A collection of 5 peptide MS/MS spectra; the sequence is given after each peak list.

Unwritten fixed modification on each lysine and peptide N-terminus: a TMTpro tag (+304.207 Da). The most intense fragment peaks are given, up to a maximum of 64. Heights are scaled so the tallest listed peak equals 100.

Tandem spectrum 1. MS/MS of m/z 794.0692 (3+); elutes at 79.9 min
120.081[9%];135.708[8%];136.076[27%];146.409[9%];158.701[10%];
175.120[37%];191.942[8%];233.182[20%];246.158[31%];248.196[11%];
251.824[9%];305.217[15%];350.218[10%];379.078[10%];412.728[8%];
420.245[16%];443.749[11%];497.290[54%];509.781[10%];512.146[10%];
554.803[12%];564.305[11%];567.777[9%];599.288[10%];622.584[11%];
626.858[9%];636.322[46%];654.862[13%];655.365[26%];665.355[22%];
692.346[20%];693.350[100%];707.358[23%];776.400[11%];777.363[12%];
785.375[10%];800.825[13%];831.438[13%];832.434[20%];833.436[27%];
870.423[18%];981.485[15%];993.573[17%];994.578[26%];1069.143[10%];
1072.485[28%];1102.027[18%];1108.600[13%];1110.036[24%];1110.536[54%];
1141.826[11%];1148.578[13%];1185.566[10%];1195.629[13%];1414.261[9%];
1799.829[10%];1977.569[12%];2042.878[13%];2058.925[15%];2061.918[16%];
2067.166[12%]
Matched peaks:
y6^2	497.290
b3	636.322
y1	175.120
y2	246.158
b7	1072.485
immonium Y	136.076
b4	707.358
b5	870.423
y6	993.573
b1	420.245
cleaved tag	305.217
y8	1195.629
y9^2	654.862
y7	1108.600
y7^2	554.803
b8	1185.566
Best hit: DTDAYSDLSDGEKEAR [99%]
Formula: C87[13C]14H160N22[15N]4O39 | Theoretical neutral mass: 2379.1687 Da | Precursor error: +7.2 ppm | Backbone bonds with an ion: 10 of 15 | Stretches of unproven order: T2-D3, S6-D7, G11-E14

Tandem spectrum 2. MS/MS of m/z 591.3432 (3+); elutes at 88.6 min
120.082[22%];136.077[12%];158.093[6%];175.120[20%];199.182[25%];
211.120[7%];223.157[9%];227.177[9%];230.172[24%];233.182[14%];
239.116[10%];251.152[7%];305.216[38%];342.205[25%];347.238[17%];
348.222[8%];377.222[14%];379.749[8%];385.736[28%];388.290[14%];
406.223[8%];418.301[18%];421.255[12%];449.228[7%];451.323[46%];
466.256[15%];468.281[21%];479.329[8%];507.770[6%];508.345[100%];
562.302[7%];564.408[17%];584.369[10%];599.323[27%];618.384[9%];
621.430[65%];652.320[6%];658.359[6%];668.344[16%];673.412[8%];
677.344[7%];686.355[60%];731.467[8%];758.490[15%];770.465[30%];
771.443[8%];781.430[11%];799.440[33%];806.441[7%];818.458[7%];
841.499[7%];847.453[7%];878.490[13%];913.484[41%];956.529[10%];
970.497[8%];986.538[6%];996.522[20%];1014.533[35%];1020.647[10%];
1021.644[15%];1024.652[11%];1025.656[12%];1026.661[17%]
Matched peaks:
y2	508.345
y3	621.430
b3	686.355
y1	451.323
b5	913.484
cleaved tag	305.216
b6	1014.533
b4	799.440
b2	599.323
b1	468.281
b6-H2O	996.522
b3-H2O	668.344
y4	758.490
immonium Y	136.077
b4-H2O	781.430
int. TH	239.116
int. HL-CO	223.157
y4^2	379.749
a4	771.443
int. TH-CO	211.120
int. HL	251.152
a6	986.538
a3	658.359
Best hit: YMSINTHLGK [99%]
Formula: C67[13C]14H132N16[15N]4O21S | Theoretical neutral mass: 1770.9948 Da | Precursor error: +7.3 ppm | Backbone bonds with an ion: 9 of 9 | Stretches of unproven order: none

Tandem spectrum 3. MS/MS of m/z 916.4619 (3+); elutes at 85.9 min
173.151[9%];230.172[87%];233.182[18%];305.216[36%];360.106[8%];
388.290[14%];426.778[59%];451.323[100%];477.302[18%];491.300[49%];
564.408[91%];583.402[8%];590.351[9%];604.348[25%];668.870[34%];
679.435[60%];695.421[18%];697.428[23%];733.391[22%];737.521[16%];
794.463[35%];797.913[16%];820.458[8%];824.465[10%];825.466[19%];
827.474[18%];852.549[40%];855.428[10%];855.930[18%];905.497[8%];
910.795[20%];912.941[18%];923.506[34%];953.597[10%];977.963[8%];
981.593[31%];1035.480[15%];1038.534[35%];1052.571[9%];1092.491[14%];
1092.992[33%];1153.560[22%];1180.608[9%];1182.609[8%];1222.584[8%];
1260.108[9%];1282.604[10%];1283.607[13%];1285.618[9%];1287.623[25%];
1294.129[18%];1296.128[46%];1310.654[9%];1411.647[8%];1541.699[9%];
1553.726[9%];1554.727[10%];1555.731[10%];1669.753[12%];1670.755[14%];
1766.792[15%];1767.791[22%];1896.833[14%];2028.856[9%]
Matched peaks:
y1	451.323
y2	564.408
y3	679.435
b2^2	426.778
b3^2	491.300
b2	852.549
cleaved tag	305.216
y4	794.463
y6	1038.534
y5	923.506
b6^2	668.870
b13^2 isotope	1092.992
b3	981.593
b5^2	604.348
y7	1153.560
y12 isotope	1767.791
b7^2	733.391
parent-NH3^3	910.795
b9^2 isotope	855.930
b10^2	912.941
b1	737.521
b8^2	797.913
y12	1766.792
b13^2	1092.491
y8 isotope	1283.607
y8	1282.604
a3	953.597
b9^2	855.428
y9	1411.647
y5-H2O	905.497
int. EDD	360.106
Best hit: KDEPEEEEDDEDDLK [99%]
Formula: C97[13C]21H186N20[15N]6O47 | Theoretical neutral mass: 2746.3490 Da | Precursor error: +5.4 ppm | Backbone bonds with an ion: 13 of 14 | Stretches of unproven order: P4-E5

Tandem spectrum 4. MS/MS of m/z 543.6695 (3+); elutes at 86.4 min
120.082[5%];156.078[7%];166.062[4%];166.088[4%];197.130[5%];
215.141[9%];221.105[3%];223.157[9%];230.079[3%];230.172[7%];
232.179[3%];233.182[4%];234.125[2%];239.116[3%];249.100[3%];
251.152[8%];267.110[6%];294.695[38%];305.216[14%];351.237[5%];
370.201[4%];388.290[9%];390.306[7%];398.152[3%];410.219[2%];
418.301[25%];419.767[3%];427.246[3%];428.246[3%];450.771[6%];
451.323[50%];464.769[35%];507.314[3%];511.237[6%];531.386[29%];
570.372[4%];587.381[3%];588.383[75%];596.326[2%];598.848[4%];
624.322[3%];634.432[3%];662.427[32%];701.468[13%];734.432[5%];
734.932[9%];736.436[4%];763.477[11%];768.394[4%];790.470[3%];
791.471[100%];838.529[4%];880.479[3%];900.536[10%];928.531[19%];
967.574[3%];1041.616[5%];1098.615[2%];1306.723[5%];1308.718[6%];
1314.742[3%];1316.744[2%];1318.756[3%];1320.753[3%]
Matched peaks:
b4	791.471
y2	588.383
y1	451.323
y2^2	294.695
b5^2	464.769
b3	662.427
b2	531.386
b1	418.301
b5	928.531
cleaved tag	305.216
y3	701.468
a4	763.477
a5	900.536
int. HI-CO	223.157
int. HI	251.152
a1	390.306
int. LMEH	511.237
int. EH	267.110
y3^2	351.237
b6	1041.616
y2-H2O	570.372
y4	838.529
a3	634.432
y5	967.574
int. MEH	398.152
int. EH-H2O	249.100
y4^2	419.767
int. EH-CO	239.116
y6	1098.615
Best hit: ILMEHIHK [99%]
Formula: C62[13C]14H127N15[15N]4O17S | Theoretical neutral mass: 1627.9729 Da | Precursor error: +8.4 ppm | Backbone bonds with an ion: 7 of 7 | Stretches of unproven order: none

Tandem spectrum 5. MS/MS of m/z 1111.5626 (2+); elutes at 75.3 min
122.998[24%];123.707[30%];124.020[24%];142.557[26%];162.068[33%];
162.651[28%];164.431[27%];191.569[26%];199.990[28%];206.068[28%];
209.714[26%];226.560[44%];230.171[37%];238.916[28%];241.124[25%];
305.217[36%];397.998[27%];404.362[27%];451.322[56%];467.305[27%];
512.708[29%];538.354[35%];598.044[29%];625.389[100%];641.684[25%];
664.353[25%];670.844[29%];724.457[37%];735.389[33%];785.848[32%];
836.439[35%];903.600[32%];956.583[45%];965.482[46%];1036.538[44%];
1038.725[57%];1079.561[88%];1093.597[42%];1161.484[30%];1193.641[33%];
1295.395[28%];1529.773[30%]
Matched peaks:
y3	625.389
parent-CH4SO^2	1079.561
y1	451.322
b6	965.482
y4	724.457
cleaved tag	305.217
y2	538.354
b5	836.439
y9-CH4SO	1193.641
b4	735.389
b3	664.353
Best hit: TEEATEGM(ox)EEAVSSK [99%]
Formula: C79[13C]14H154N18[15N]4O37S | Theoretical neutral mass: 2221.0917 Da | Precursor error: +8.5 ppm | Backbone bonds with an ion: 8 of 14 | Stretches of unproven order: T1-E3, G7-A11

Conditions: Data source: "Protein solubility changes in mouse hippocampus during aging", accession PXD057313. The sample originates from Mus musculus. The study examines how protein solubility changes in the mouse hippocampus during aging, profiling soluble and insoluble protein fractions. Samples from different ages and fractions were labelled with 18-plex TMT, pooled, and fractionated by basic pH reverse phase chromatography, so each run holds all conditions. Peptides were generated by digestion with trypsin. Acquisition details: instrument Orbitrap Exploris 480, fragmentation HCD.